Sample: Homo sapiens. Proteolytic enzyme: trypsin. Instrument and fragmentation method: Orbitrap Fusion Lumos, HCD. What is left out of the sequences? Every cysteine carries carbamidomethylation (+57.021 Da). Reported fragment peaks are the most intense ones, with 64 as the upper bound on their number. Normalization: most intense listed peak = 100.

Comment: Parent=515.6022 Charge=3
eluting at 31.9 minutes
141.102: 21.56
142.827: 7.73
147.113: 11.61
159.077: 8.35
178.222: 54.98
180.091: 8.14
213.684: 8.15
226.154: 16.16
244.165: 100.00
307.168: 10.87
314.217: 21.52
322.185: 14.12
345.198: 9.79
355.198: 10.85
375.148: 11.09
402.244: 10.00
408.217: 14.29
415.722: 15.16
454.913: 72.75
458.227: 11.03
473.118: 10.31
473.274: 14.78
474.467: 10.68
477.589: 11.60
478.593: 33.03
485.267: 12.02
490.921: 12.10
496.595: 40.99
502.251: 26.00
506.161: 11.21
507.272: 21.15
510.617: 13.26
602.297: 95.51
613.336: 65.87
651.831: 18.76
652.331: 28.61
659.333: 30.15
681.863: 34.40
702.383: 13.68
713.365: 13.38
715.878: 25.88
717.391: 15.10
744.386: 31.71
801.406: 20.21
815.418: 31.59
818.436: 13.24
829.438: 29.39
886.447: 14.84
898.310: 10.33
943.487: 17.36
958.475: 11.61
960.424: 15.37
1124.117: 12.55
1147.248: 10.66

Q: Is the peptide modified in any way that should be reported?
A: Yes, the peptide carries a diglycine remnant of ubiquitin on K10.

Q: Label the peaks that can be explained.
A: {"y1": 147.113, "y2": 244.165, "y4": 502.251, "y5": 744.386, "y6": 815.418, "y6²⁺": 408.217, "y7": 886.447, "y8": 943.487, "b5": 473.274, "b7": 659.333, "b9": 801.406, "y2-H2O": 226.154, "y3-H2O": 355.198, "internal SSAE": 375.148}

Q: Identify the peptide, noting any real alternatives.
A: KVSSAEGAAK(gg)EEPK (confident, 99%)

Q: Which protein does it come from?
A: Non-histone chromosomal protein HMG-14 (HMGN1, P05114), residues 5 to 18.